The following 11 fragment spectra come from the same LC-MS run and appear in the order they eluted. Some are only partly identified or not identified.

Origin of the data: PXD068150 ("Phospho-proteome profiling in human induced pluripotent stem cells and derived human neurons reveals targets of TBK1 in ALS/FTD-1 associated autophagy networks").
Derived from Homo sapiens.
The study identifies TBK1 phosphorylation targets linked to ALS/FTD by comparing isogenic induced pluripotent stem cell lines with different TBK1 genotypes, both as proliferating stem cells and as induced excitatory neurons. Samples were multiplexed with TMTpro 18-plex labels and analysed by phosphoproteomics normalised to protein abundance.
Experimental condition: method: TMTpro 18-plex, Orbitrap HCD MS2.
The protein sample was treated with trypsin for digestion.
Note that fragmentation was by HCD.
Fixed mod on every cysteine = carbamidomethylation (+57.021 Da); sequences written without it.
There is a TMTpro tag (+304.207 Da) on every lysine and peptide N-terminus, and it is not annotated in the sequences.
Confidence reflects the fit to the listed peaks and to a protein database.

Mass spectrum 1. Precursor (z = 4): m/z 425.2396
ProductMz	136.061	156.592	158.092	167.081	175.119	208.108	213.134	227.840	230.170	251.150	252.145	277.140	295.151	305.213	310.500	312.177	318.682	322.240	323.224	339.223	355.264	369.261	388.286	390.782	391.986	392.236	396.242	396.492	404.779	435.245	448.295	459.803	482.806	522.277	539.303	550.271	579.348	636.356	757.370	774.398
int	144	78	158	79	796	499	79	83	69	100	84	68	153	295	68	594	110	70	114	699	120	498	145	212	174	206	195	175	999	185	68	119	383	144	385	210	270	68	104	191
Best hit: KASS(+79.97)PNLHR
Reliability: probable, 95%
Bond coverage: 8 of 8
Protein: Serine/threonine-protein kinase Nek3 (NEK3, P51956)
Matched peaks:
175.12,y(1)
312.18,y(2)
156.59,y(2)^2
213.13,y(3)^2
539.30,y(4)
636.36,y(5)
318.68,y(5)^2
369.26,b(1)^2
404.78,b(2)^2
448.30,b(3)^2
158.09,y(1)-NH3
295.15,y(2)-NH3
522.28,y(4)-NH3
482.81,b(4)-H3PO4^2
251.15,internal LH
305.21,cleaved tag

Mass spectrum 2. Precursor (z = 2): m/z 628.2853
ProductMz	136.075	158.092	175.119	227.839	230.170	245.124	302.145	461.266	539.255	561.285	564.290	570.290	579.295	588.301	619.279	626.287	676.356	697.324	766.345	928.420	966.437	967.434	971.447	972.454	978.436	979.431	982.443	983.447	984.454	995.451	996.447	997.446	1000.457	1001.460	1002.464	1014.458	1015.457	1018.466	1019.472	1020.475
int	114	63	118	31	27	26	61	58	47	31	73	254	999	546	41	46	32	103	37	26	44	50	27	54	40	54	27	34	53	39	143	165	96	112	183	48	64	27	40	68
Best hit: SS(+79.97)ASGYGSR
Reliability: likely, 70%
Runners-up: S(+79.97)SASGYGSR, unlikely, 30%
Protein: SAFB-like transcription modulator (SLTM, Q9NWH9)
Matched peaks for the first candidate:
175.12,y(1)
539.26,y(5)
626.29,y(6)
697.32,y(7)
158.09,y(1)-NH3
245.12,y(2)-NH3
302.15,y(3)-NH3
766.35,y(8)-H3PO4
461.27,b(2)-H3PO4
676.36,b(5)-H3PO4
579.30,precursor-H3PO4^2
619.28,precursor-H2O^2
136.08,Imm-Y

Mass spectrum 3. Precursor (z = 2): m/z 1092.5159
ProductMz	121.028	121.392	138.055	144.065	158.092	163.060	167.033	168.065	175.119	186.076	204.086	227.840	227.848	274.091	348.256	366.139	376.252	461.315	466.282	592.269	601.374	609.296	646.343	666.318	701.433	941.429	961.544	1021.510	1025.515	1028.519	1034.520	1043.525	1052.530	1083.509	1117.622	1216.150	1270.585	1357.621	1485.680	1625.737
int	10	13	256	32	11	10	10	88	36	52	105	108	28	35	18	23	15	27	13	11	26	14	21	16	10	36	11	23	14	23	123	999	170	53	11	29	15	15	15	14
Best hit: RAS(+79.97)QSSLESSTGPSYSR
Reliability: confident, 99%
Bond coverage: 8 of 16
Protein: Regulating synaptic membrane exocytosis protein 2 (RIMS2, Q9UQ26)
Matched peaks:
175.12,y(1)
609.30,y(5)
666.32,y(6)
941.43,y(9)
1270.59,y(12)
1357.62,y(13)
1485.68,y(14)
461.32,b(1)
158.09,y(1)-NH3
592.27,y(5)-NH3
1625.74,y(16)-H3PO4
601.37,b(3)-H3PO4
1043.53,precursor-H3PO4^2
1083.51,precursor-H2O^2

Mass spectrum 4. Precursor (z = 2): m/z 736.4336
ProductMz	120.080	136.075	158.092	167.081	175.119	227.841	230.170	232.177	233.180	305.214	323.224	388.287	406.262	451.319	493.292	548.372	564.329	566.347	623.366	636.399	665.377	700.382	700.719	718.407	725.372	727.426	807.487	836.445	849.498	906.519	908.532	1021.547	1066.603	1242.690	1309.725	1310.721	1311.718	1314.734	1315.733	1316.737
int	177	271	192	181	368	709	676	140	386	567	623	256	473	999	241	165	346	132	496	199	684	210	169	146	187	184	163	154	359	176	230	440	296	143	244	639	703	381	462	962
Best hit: TSATALGDK
Reliability: confident, 99%
Bond coverage: 7 of 8
Protein: Elongin-A (ELOA, Q14241)
Matched peaks:
451.32,y(1)
566.35,y(2)
623.37,y(3)
807.49,y(5)
908.53,y(6)
1066.60,y(8)
406.26,b(1)
493.29,b(2)
564.33,b(3)
665.38,b(4)
849.50,b(6)
906.52,b(7)
1021.55,b(8)
718.41,b(5)-H2O
727.43,precursor-H2O^2
305.21,cleaved tag

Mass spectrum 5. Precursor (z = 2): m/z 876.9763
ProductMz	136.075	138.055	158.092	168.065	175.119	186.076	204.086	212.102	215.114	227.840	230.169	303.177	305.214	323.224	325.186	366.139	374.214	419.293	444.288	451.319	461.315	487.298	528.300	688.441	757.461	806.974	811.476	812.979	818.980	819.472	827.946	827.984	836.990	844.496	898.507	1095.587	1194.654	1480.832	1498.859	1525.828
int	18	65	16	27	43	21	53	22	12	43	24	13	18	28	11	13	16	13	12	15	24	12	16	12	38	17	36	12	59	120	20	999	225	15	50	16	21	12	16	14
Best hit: RVQS(+79.97)SPNLLAAGR
Reliability: probable, 95%
Bond coverage: 8 of 12
Matched peaks:
175.12,y(1)
303.18,y(3)
374.21,y(4)
487.30,y(5)
811.48,y(8)
898.51,y(9)
461.32,b(1)
688.44,b(3)
158.09,y(1)-NH3
215.11,y(2)-NH3
1095.59,y(11)-H3PO4
1194.65,y(12)-H3PO4
757.46,b(4)-H3PO4
844.50,b(5)-H3PO4
528.30,b(7)-H3PO4^2
827.98,precursor-H3PO4^2
212.10,internal PN
325.19,internal PNL
305.21,cleaved tag

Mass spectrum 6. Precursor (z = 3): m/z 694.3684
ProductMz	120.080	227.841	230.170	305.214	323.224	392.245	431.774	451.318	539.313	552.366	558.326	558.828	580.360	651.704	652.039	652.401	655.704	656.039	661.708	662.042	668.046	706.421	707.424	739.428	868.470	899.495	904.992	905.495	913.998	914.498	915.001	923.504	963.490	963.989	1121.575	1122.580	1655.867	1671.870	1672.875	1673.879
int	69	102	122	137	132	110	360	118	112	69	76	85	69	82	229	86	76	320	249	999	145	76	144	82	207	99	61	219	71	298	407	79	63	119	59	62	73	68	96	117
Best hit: SFLSEPSS(+79.97)PGRTK
Reliability: likely, 80%
Runners-up: SFLSEPS(+79.97)SPGRTK, unlikely, 20%
Protein: Protein virilizer homolog (VIRMA, Q69YN4)
Matched peaks for the first candidate:
451.32,y(1)
552.37,y(2)
431.77,y(5)^2
392.25,b(1)
539.31,b(2)
652.40,b(3)
739.43,b(4)
868.47,b(5)
558.33,y(8)-H3PO4^2
1121.58,b(8)-H3PO4
661.71,precursor-H3PO4^3
120.08,Imm-F
305.21,cleaved tag
558.83,y(8)-H3PO4^2+i
1122.58,b(8)-H3PO4+i

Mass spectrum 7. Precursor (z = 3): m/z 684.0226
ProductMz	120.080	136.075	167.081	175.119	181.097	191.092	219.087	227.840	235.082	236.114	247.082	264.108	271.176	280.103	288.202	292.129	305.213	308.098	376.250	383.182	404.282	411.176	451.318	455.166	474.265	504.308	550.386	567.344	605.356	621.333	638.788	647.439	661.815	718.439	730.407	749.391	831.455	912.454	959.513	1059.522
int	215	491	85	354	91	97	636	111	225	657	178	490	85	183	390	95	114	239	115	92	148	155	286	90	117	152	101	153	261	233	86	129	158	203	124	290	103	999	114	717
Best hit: VYYTAGYNS(+79.97)PVK
Reliability: probable, 85%
Runners-up: VYYTAGY(+79.97)NSPVK, unlikely, 10%
Bond coverage: 8 of 11
Protein: Heme-binding protein 2 (HEBP2, Q9Y5Z4)
Matched peaks for the first candidate:
451.32,y(1)
550.39,y(2)
647.44,y(3)
404.28,b(1)
567.34,b(2)
730.41,b(3)
831.46,b(4)
959.51,b(6)
136.08,Imm-Y
305.21,cleaved tag

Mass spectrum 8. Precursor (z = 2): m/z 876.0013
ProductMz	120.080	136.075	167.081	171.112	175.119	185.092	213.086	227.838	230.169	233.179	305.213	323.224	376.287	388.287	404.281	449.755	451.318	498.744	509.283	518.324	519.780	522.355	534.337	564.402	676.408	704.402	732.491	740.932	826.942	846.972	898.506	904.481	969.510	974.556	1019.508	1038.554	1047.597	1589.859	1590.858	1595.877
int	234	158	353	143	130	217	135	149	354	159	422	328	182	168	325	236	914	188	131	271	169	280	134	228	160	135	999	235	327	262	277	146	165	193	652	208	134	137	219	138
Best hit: VNWAEDPALK
Reliability: confident, 99%
Bond coverage: 7 of 9
Protein: Centromere protein H (CENPH, Q9H3R5)
Matched peaks:
451.32,y(1)
564.40,y(2)
732.49,y(4)
1047.60,y(7)
404.28,b(1)
518.32,b(2)
704.40,b(3)
904.48,b(5)
1019.51,b(6)
376.29,a(1)
676.41,a(3)
305.21,cleaved tag

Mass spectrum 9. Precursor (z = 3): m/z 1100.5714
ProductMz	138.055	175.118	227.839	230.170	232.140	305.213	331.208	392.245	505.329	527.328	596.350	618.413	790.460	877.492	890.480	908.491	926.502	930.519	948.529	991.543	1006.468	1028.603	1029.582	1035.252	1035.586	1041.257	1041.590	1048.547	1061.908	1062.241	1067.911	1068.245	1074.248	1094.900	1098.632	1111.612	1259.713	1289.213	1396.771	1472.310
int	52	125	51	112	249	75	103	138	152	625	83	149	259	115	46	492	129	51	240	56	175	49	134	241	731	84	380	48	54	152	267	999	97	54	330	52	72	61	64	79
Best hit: SLLGDSAPTLHLNKGT(+79.97)PSQS(+79.97)PVVGR
Reliability: confident, 98%
Bond coverage: 14 of 24
Protein: Arf-GAP domain and FG repeat-containing protein 1 (AGFG1, P52594)
Matched peaks:
175.12,y(1)
232.14,y(2)
331.21,y(3)
527.33,y(5)
1006.47,y(9)
392.25,b(1)
505.33,b(2)
618.41,b(3)
790.46,b(5)
877.49,b(6)
948.53,b(7)
1259.71,b(10)
1396.77,b(11)
1028.60,b(14)^2
596.35,y(6)-H3PO4
908.49,y(9)-H3PO4
930.52,b(7)-H2O
1098.63,b(16)-H3PO4^2
1067.91,precursor-H3PO4^3
1094.90,precursor-NH3^3
305.21,cleaved tag

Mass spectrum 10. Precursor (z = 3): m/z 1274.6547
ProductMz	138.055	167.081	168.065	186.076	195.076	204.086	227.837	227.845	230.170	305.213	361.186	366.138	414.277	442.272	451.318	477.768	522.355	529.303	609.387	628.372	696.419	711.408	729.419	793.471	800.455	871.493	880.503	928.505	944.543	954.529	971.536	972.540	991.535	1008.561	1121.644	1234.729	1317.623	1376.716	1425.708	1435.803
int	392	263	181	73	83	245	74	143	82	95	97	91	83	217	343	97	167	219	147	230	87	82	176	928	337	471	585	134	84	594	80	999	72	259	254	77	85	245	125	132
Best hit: HSVTAATPPPS(+79.97)PTSGESGDLLSNLLQSPSSAK
Reliability: possible, 60%
Runners-up: HSVTAATPPPSPTSGES(+79.97)GDLLSNLLQSPSSAK, unlikely, 15%; HSVTAATPPPSPTS(+79.97)GESGDLLSNLLQSPSSAK, unlikely, 15%; HSVTAATPPPSPT(+79.97)SGESGDLLSNLLQSPSSAK, unlikely, 5%
Protein: Exportin-6 (XPO6, Q96QU8)
Matched peaks for the first candidate:
451.32,y(1)
522.36,y(2)
609.39,y(3)
696.42,y(4)
793.47,y(5)
880.50,y(6)
1008.56,y(7)
1121.64,y(8)
1234.73,y(9)
1435.80,y(11)
1425.71,y(25)^2
442.27,b(1)
529.30,b(2)
628.37,b(3)
729.42,b(4)
800.46,b(5)
871.49,b(6)
972.54,b(7)
991.54,y(7)-NH3
1376.72,y(25)-H3PO4^2
711.41,b(4)-H2O
954.53,b(7)-H2O
477.77,b(7)-H2O^2
414.28,a(1)
944.54,a(7)
305.21,cleaved tag

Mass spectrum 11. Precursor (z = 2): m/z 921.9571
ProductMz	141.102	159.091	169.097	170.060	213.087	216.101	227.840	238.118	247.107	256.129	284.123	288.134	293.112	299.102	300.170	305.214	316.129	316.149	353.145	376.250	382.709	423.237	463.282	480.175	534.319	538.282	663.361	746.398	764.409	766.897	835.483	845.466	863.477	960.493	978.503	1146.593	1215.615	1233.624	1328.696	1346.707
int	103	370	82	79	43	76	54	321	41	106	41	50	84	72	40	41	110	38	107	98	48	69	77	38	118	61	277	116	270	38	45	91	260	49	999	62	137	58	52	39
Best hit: ASAETVDPASLWEY
Reliability: confident, 99%
Bond coverage: 10 of 13
Protein: Fascin (FSCN1, Q16658)
Matched peaks:
376.25,b(1)
463.28,b(2)
534.32,b(3)
663.36,b(4)
764.41,b(5)
863.48,b(6)
978.50,b(7)
1146.59,b(9)
1233.62,b(10)
1346.71,b(11)
293.11,y(2)-H2O
746.40,b(5)-H2O
845.47,b(6)-H2O
960.49,b(7)-H2O
1215.62,b(10)-H2O
1328.70,b(11)-H2O
835.48,a(6)
141.10,internal PA-CO
169.10,internal PA
213.09,internal DP
238.12,internal PAS-H2O
256.13,internal PAS
284.12,internal DPA
288.13,internal WE-CO
300.17,internal LW
316.13,internal WE
316.15,internal TVD
159.09,Imm-W
305.21,cleaved tag